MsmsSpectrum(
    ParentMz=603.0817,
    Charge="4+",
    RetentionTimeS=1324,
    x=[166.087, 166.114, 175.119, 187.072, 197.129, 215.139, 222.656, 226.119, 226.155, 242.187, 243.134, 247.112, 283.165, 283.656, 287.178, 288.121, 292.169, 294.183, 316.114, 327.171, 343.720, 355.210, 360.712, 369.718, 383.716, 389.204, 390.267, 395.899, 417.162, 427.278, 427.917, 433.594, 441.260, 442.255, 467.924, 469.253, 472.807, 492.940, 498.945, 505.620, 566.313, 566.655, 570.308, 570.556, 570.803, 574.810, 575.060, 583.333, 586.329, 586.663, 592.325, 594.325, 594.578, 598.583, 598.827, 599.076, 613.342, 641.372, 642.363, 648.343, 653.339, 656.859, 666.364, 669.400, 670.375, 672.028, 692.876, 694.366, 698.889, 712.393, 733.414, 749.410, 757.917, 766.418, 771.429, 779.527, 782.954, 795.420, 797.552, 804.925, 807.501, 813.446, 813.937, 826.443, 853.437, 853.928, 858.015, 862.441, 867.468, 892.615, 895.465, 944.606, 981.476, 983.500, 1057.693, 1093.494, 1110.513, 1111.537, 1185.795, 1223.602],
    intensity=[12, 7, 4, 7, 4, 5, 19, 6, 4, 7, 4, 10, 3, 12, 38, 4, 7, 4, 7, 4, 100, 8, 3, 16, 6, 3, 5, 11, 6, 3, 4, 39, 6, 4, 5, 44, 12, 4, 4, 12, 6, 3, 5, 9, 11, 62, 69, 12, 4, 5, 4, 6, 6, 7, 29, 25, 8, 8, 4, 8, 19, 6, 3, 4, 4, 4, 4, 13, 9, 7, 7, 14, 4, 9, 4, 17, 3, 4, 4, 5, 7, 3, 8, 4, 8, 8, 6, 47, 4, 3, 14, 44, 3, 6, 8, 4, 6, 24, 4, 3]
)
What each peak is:
y3^2 +RRL 222.656
y4^2 +E 287.178
y5^2 +L 343.720
y11^3 433.594
y13^2 +TD 757.917
y13^3 505.620
y15^3 +LE 586.329
y17^3 +GE 648.343
y18^3 +A 672.028
b6 653.339
b6^2 327.171
b7 +L 766.418
b7^2 383.716
b8 +E 895.465
b10 +TD 1111.537
b15^2 804.925
b16^2 +D 862.441
b18^2 +LE 983.500
y3-NH3 427.278
y5-NH3 669.400
y11-NH3^2 641.372
y12-NH3^2 698.889
y13-NH3^2 749.410
y14-H2O^2 813.446
y14-NH3^2 813.937
b16-H2O^2 853.437
b16-NH3^2 853.928
a8 867.468
precursor-H2O^4 598.583
precursor-NH3^4 598.827
int GE 187.072
int EL-CO 215.139
int EL 243.134
int TDA 288.121
int ETDA 417.162
int ERR 442.255
y15^3 isotope 586.663
precursor-NH3^4 isotope 599.076
Candidate sequences:
1) (pyro)-QKRAGELETDAARAKDLERRL, 99%
Monoisotopic mass: 2408.2884 Da | Mass error: +3.8 ppm | Cleavages seen: 10 of 20 | Protein's organism: Nitrospira moscoviensis | Measured neutral mass: 2408.298 Da | Residues whose order the peaks leave open: Q1-R3, G5-E6, T9-D10, A11-K15, R19-L21

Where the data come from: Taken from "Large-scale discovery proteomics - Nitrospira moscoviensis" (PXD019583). organism=Nitrospira moscoviensis. Sample details: strain: M-1; genome: NZ_CP011801.1; material: cells; medium: NOB mineral salts medium with nitrite; setting: membrane bioreactor, steady state; extract: membrane protein fraction (DDM solubilised). Digestion of the proteins employed chymotrypsin. The experiment used Q Exactive as its mass spectrometer.